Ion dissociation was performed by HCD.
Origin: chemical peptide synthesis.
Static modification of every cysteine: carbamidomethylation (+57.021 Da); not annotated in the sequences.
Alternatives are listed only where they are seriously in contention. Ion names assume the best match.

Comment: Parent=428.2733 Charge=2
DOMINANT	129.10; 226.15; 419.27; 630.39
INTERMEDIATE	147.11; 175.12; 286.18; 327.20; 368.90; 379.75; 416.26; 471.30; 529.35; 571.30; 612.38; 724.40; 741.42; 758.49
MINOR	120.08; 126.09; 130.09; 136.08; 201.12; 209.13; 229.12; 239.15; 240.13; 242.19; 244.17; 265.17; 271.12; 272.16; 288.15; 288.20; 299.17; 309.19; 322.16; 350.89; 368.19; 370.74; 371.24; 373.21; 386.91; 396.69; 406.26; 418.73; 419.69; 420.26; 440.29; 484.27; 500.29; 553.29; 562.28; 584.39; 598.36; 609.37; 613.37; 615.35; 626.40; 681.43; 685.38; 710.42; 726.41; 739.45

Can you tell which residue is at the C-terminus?
Residue: arginine (R).

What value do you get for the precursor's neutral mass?
854.532 Da, i.e. (m/z − 1.00728) × 2.

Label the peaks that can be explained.
y1 = 175.12, b2-NH3 = 209.13, b2 = 226.15, y2 = 288.20, b3-H2O = 309.19, b3 = 327.20, y6-H2O++ = 370.74, y6-NH3++ = 371.24, y6++ = 379.75, y3 = 416.26, prec-H2O++ = 419.27, b4 = 440.29, y4 = 529.35, y5-H2O = 612.38, y5-NH3 = 613.37, y5 = 630.39, b6 = 681.43, y6 = 758.49

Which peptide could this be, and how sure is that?
PKTLQLR (secure)

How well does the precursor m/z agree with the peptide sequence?
The theoretical value, m/z 428.2742, yields a relative error of -2.0 ppm.

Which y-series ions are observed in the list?
y1, y2, y3, y4, y5 and y6.

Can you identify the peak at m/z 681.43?
The peak at m/z 681.43 is assigned to b6, which represents the first 6 residues (PKTLQL), charge 1+.